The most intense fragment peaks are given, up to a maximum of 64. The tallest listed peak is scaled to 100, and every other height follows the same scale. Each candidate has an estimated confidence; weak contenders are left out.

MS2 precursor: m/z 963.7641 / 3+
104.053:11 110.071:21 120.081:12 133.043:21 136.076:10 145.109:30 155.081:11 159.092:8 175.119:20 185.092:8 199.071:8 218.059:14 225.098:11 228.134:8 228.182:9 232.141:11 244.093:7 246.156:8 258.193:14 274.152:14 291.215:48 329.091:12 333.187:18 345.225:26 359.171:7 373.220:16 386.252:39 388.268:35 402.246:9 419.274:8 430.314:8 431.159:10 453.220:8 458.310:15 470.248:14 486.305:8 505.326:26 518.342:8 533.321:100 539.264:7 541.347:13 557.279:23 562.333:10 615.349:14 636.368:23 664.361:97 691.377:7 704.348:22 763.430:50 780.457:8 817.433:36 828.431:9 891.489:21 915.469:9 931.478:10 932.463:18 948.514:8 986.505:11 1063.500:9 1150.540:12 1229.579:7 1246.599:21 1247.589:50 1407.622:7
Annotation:
175.119	y_1
333.187	y_3
470.248	y_4
557.279	y_5
704.348	y_6
817.433	y_7
932.463	y_8
1063.500	y_9
1150.540	y_10
1247.589	y_11
1407.622	y_12
258.193	b_1
386.252	b_2
533.321	b_3
664.361	b_4
763.430	b_5
891.489	b_6
948.514	b_7
453.220	y_4-NH3
539.264	y_5-H2O
1229.579	y_11-H2O
931.478	b_7-NH3
505.326	a_3
636.368	a_4
185.092	internal PS
218.059	internal GC[Carbamidomethyl]
225.098	internal SH
228.134	internal VQ
244.093	internal EN
431.159	internal PSMN[Deamidated]
104.053	Imm-M
110.071	Imm-H
120.081	Imm-F
133.043	Imm-C(cam)
145.109	cleaved tag
First choice: [iTRAQ4plex]-LQFMVQGC[Carbamidomethyl]ENMC[Carbamidomethyl]PSMN[Deamidated]LFSHGTR (very high, 99%)
Modified residues: an iTRAQ 4-plex tag on the N-terminus, carbamidomethylation on C8, carbamidomethylation on C12 and deamidation on N16; Elemental formula: C118[13C]3H189N34[15N]O37S5; Calculated mass: 2888.2658 Da; Precursor error: +1.6 ppm; Share of listed intensity explained: 67%; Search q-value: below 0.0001; From protein: Acrosomal protein SP-10 (Acrv1, P50289)

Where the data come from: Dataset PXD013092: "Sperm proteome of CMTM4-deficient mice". The biological source of the sample is Mus musculus. Enzyme used for proteolysis: trypsin. For these measurements the instrument was Q Exactive.